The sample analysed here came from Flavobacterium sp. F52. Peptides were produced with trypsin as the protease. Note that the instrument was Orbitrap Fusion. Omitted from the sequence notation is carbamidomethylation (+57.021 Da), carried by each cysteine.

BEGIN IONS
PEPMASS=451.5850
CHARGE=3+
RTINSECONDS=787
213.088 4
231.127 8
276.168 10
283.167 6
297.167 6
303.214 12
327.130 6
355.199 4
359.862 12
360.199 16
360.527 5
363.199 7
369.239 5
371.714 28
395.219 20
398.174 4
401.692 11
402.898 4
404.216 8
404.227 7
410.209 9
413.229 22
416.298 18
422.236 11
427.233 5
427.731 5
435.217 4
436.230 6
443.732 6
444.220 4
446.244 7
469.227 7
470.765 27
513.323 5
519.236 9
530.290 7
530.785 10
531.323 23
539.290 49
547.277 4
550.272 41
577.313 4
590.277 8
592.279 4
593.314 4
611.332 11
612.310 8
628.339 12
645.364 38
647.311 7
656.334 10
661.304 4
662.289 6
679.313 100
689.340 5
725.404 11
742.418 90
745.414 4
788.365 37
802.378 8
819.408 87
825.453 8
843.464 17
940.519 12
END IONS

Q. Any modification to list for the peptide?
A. No, nothing to report.

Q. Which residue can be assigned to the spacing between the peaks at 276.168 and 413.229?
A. The step is 137.061; histidine (H) has residue mass 137.059 and matches it.

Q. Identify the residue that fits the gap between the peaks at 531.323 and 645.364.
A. The two peaks differ by 114.041; this matches asparagine (N), residue mass 114.043.

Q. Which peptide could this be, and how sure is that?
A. FKHPTPNDIKR (99%)

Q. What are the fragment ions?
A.
276.17,b2
297.17,b5-H2O 2+
303.21,y2
327.13,int. PND
359.86,y9 3+
363.20,y6-NH3 2+
371.71,y6 2+
395.22,b3-H2O
413.23,b3
416.30,y3
422.24,y7 2+
469.23,b8 2+
470.77,y8 2+
530.29,y9-H2O 2+
530.79,y9-NH3 2+
531.32,y4
539.29,y9 2+
593.31,b5-H2O
611.33,b5
628.34,y5-NH3
645.36,y5
742.42,y6
825.45,y7-H2O
843.46,y7
940.52,y8